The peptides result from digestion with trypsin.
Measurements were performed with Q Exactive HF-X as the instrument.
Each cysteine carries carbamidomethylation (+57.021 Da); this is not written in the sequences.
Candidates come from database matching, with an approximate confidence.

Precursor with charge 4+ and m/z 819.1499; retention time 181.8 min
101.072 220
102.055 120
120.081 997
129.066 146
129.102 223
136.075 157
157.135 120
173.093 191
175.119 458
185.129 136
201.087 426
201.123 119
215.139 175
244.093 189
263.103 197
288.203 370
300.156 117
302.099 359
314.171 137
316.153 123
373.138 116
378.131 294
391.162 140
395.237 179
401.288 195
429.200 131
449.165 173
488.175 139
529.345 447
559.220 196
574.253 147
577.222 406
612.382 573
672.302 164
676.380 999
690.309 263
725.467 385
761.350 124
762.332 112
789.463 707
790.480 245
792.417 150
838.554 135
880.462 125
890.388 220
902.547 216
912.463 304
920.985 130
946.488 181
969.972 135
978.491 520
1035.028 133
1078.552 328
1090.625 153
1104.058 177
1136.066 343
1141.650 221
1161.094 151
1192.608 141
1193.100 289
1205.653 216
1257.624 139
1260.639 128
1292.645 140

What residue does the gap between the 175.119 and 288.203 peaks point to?
Measured gap 113.084 versus residue mass 113.084: a match to leucine or isoleucine (L/I).

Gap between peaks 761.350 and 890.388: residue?
Difference 129.038, in line with glutamate (E) (residue mass 129.043).

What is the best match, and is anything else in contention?
- GAFDDAIAELDSLDQESYKDSTLIM(ox)QLLR, near certain

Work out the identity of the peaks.
a2 101.072, immonium E 102.055, immonium F 120.081, b2 129.066, immonium Y 136.075, internal AI-CO 157.135, internal AE-CO 173.093, y1 175.119, internal AI 185.129, internal AE 201.087, internal SL 201.123, internal TL 215.139, internal DQ 244.093, internal FD 263.103, y2 288.203, internal DAI 300.156, internal DDA 302.099, internal IAE 314.171, internal DQE 373.138, internal FDD 378.131, b4 391.162, y6++ 395.237, y3 401.288, internal AELD 429.200, internal AFDD 449.165, b5-H2O 488.175, y4 529.345, b6-H2O 559.220, b6 577.222, y5-CH4SO 612.382, b7-H2O 672.302, y5 676.380, b7 690.309, y6-CH4SO 725.467, b8 761.350, y6 789.463, y13++ 792.417, y7-CH4SO 838.554, b9 890.388, y7 902.547, y15-NH3++ 912.463, y15++ 920.985, y16-CH4SO++ 946.488, y16-NH3++ 969.972, y16++ 978.491, y17++ 1035.028, y18++ 1078.552, y9 1090.625, y19-CH4SO++ 1104.058, y19++ 1136.066, y10-CH4SO 1141.650, y20++ 1192.608, y20++ 13C 1193.100, y10 1205.653, y22-CH4SO++ 1260.639, y22++ 1292.645

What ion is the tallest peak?
m/z 676.380 is y5: the last 5 residues (MQLLR), charge 1+.

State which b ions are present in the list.
b2, b4, b6, b7, b8 and b9.